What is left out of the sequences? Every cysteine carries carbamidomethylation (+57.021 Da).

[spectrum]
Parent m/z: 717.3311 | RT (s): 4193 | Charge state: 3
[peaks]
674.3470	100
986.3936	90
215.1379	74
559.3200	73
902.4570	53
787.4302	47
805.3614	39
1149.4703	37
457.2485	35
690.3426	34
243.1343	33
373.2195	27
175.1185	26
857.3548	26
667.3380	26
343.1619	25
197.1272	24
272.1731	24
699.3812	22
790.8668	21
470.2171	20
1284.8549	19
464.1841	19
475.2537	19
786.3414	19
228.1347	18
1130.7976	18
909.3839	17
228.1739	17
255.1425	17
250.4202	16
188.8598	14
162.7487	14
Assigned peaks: 175.1185 is y1 +R | 272.1731 is y2 +P | 373.2195 is y3 +T | 559.3200 is y5 +SV | 674.3470 is y6 +N[+0.9840] | 787.4302 is y7 +L | 902.4570 is y8 +D | 470.2171 is b5 | 857.3548 is b9 | 986.3936 is b10 +E | 1149.4703 is b11 +Y | 255.1425 is y2-NH3 | 228.1347 is y4-NH3++
Possible peptides: {"GFGAHSNDAEYVDLN[+0.9840]SVTPR": "99%"}
Molecular formula: C92H136N26O34
Calculated monoisotopic mass: 2148.9712 Da
Precursor error: +0.1 ppm
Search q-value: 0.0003
Protein match: Carboxypeptidase G2 (CPDG2) (Rmet_0024, Q1LSG6)
Measured neutral mass: 2148.971 Da

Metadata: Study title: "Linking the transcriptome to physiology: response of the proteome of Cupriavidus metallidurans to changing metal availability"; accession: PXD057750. Taxonomy: Cupriavidus metallidurans CH34. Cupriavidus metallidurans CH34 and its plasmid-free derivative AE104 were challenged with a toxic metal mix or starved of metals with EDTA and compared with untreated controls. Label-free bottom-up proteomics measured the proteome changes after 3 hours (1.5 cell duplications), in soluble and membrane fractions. Experimental condition: medium: Tris-buffered mineral salt medium with sodium gluconate. The digest was prepared with trypsin. The peptide ions were fragmented by HCD; the mass spectrometer was Orbitrap Exploris 480.